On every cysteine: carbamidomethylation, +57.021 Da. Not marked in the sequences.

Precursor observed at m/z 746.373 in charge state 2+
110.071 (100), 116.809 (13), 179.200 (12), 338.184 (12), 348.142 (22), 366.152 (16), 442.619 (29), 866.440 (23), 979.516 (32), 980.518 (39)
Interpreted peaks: 338.184 (y2+), 866.440 (y7+), 979.516 (y8+), 366.152 (b3+), 348.142 (b3-H2O+), 110.071 (imm. H), 980.518 (y8+ isotope)
Best candidate: NNHFIQASLEYR
Confidence in the match: very likely, 90%
Calculated mass: 1490.7266 Da; Backbone bonds with an ion: 4 of 11; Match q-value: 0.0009; From protein: Autotransporter domain-containing protein (HMPREF9195_01204, A0AA87NRW3); Order not fixed by the main ion series: N1-H3, Q6-E10, Y11-R12

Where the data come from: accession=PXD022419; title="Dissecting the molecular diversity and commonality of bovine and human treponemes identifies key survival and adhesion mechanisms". Sample details: material: cell pellet. The proteins underwent trypsin digestion. Note that the instrument was Q Exactive.